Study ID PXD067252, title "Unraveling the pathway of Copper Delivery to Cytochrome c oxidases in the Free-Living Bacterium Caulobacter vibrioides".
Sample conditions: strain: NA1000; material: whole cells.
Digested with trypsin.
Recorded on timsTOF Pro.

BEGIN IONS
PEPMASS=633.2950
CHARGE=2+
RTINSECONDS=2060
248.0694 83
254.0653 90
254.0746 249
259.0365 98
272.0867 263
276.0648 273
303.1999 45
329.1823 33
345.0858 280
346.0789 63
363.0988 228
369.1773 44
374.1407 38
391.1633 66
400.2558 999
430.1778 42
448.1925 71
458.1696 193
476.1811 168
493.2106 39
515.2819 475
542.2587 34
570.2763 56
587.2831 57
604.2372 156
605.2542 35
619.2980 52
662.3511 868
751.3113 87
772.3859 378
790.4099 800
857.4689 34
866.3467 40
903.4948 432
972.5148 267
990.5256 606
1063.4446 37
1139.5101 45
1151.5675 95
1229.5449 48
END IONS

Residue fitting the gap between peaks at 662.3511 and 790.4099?
Observed 128.0588, residue mass 128.0586, matched to glutamine (Q).

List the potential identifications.
DC(cam)SLQFDPVGK
Probability: 0.99

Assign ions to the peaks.
y3 303.20
y4 400.26
y5 515.28
y6 662.35
y7 790.41
y8 903.49
y9 990.53
b2 276.06
b3 363.10
b4 476.18
b5 604.24
b6 751.31
y9-H2O 972.51
b3-H2O 345.09
b4-H2O 458.17
a2 248.07
int. SLQ 329.18
int. DPVG 369.18
int. QFD 391.16

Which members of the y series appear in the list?
y3, y4, y5, y6, y7, y8 and y9.

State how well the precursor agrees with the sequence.
We calculate m/z 633.2952, so the error is -0.3 ppm.

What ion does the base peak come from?
m/z 400.2558 is y4: the last 4 residues (PVGK), charge 1+.

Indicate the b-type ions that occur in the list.
b2, b3, b4, b5 and b6.